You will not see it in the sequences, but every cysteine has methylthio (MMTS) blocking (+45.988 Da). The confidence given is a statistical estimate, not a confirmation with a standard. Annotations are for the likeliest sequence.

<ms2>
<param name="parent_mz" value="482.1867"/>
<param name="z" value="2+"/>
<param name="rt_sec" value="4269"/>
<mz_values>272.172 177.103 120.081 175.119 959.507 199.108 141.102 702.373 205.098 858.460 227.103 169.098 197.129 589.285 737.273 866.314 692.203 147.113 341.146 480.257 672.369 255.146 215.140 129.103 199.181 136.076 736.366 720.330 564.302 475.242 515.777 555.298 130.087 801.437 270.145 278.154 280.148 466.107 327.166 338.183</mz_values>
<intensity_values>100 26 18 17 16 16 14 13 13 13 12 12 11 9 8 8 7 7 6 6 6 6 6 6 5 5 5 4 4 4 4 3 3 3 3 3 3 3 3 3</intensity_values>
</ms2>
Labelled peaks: 175.12 [y1], 272.17 [y2], 737.27 [y6], 866.31 [y7], 227.10 [b2], 341.15 [b3], 692.20 [b6], 255.15 [y2-NH3], 199.11 [a2], 466.11 [internal NSCD]
Assignment: PENSCDPR - very strong
PTMs: only the fixed ones
Elemental formula: C36H58N12O15S2
Error: +0.3 ppm
Matched intensity: 44%
Observed mass: 962.359 Da
Peptide ends: one end was not made by the enzyme

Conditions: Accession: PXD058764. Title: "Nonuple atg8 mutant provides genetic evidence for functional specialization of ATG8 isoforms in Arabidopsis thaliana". Taxon: Arabidopsis thaliana. Sample conditions: strain: Col-0; material: seedlings, 7-day-old; extract: streptavidin pull-down of biotinylated proteins, on-bead trypsin digest. Digest: trypsin. Instrument: Orbitrap Exploris 480 (fragmentation by HCD).